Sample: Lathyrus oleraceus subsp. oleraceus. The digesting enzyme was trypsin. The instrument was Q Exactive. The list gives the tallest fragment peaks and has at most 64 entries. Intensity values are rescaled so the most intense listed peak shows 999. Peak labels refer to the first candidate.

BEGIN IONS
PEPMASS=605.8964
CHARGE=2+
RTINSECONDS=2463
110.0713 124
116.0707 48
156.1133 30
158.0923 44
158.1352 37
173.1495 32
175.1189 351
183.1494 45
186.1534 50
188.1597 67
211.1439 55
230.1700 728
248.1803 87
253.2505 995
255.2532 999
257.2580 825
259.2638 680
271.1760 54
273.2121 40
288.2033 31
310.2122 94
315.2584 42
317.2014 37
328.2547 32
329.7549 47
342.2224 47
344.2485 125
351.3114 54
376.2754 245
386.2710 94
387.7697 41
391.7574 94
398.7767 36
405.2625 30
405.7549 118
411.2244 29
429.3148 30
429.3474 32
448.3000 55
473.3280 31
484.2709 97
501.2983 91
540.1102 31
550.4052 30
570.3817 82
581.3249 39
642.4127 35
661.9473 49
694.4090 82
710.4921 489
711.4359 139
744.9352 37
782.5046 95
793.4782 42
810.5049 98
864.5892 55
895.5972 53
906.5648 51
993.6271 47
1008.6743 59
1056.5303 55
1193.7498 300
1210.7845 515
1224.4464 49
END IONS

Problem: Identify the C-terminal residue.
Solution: Arginine [R].

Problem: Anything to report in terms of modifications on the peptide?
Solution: Yes, it has a TMT 6/10/11-plex tag on the N-terminus.

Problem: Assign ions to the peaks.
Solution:
y1-NH3	158.09
y1	175.12
cleaved tag	230.17
y2-NH3	271.18
y2	288.20
b1	386.27
b5++	405.75
b2-NH3	484.27
b2	501.30
b3-NH3	581.32
b4-NH3	694.41
y6	710.49
b4	711.44
a5	782.50
b5-NH3	793.48
b5	810.50
b6-NH3	906.56
p	1210.78

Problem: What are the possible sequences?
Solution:
1. [+229.1629]-RDPIVILR [0.99]

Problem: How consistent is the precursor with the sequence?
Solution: Computed m/z 605.8953, giving +1.8 ppm error.

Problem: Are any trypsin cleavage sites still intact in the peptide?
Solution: 1 missed: after R1.